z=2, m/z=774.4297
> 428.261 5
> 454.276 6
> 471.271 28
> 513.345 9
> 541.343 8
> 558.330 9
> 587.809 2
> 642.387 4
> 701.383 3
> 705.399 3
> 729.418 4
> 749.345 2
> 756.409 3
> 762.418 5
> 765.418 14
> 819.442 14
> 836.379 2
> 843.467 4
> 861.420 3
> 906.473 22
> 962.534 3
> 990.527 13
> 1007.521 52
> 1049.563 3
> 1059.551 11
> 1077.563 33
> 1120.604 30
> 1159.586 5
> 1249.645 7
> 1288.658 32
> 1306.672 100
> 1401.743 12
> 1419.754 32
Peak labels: 1306.672 (y13), 1007.521 (y10), 1077.563 (b11), 1419.754 (y14), 1288.658 (b13), 1120.604 (y11), 906.473 (y9), 765.418 (precursor-18^2+), 819.442 (y8), 990.527 (b10), 1401.743 (b14), 1059.551 (b11-18), 558.330 (y5), 513.345 (a5), 541.343 (b5), 1249.645 (y12), 762.418 (y7), 642.387 (b6), 843.467 (b9), 729.418 (b7), 705.399 (y6), 1049.563 (a11), 962.534 (a10), 701.383 (b14^2+), 587.809 (b12^2+)
Putative peptide: KIGEITSGGFSPNLK
Probability correct: 99%
Chemical formula: C69H114N18O22 | Calculated mass: 1546.8355 Da | Precursor mass error: +6.0 ppm | Measured neutral mass: 1546.845 Da | Specificity: one end was not made by the enzyme | Order not shown by the fragments: none

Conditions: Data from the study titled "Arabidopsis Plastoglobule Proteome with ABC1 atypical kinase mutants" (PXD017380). Origin (species): Arabidopsis thaliana. Sample details: strain: Col-0; time: 2.5 weeks growth; medium: soil, 16 hour photoperiod. Proteins were proteolysed with trypsin. Spectrometer: Q Exactive.